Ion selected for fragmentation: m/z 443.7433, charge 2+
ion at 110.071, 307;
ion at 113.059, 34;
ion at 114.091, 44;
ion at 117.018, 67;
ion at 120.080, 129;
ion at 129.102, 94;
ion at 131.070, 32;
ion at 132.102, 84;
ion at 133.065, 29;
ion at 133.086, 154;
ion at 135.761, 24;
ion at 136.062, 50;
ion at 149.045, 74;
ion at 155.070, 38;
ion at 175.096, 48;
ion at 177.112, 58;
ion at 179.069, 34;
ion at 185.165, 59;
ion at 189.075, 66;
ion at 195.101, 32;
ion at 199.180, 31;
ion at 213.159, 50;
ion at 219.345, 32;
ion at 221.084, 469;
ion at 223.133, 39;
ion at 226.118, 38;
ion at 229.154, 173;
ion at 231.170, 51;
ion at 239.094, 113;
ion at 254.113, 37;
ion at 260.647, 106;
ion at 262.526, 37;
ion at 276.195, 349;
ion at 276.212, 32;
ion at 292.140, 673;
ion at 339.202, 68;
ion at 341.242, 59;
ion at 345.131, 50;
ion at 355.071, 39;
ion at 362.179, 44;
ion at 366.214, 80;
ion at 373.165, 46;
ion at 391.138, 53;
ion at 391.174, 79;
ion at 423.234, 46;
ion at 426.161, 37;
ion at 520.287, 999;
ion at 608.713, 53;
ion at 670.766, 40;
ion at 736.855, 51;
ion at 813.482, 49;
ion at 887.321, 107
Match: (-17.03)-QAALPGHPL, confident
Formula: C41H63N11O11; Precursor mass error: +1.3 ppm; Intensity explained: 48%; Protein: Zinc finger protein 703 (ZNF703, Q9H7S9); Neutral mass: 885.472 Da; Order not shown by the fragments: Q1-A3
Assigned peaks: 110.071 is immonium H, 114.091 is y1-H2O, 132.102 is y1, 226.118 is a3, 229.154 is y2, 254.113 is b3, 260.647 is y5^2, 292.140 is internal PGH, 339.202 is internal ALPG, 366.214 is y3, 423.234 is y4, 520.287 is y5

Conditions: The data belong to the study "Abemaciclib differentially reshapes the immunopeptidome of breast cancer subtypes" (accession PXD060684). Species: Homo sapiens. No digest: the peptides were measured without adding a protease. Spectra were acquired on LTQ FT.